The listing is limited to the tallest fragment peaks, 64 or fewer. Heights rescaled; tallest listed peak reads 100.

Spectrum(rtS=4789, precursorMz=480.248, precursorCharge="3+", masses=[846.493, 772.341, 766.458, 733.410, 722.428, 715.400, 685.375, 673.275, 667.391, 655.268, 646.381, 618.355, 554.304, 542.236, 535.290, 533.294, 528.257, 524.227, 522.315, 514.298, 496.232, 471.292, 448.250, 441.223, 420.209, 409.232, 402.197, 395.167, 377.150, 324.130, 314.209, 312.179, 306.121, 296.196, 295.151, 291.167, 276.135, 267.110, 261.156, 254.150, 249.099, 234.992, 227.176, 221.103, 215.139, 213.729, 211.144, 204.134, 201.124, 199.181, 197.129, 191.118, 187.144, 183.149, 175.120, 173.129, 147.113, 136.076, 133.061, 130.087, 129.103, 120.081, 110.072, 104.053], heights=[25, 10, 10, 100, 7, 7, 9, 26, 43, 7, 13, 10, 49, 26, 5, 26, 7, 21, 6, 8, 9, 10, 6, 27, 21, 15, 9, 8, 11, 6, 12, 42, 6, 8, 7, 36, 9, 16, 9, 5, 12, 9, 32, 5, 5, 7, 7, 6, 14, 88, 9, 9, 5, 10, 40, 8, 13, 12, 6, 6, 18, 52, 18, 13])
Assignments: 175.12 -> y1, 312.18 -> y2, 441.22 -> y3, 554.30 -> y4, 667.39 -> y5, 766.46 -> y6, 267.11 -> b2, 324.13 -> b3, 395.17 -> b4, 542.24 -> b5, 673.28 -> b6, 772.34 -> b7, 295.15 -> y2-NH3, 249.10 -> b2-H2O, 306.12 -> b3-H2O, 524.23 -> b5-H2O, 655.27 -> b6-H2O, 199.18 -> int(LL-CO), 227.18 -> int(LL), 276.14 -> int(GAF), 104.05 -> immonium M, 110.07 -> immonium H, 120.08 -> immonium F
Suggested sequence: EHGAFMVLLEHR
Conf.: almost certain
Elemental formula: C64H99N19O17S | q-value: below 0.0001

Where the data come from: Organism(s): Dreissena rostriformis bugensis. Sample details: material: digestive gland. The digestion used trypsin. The measurements were made on Q Exactive HF-X.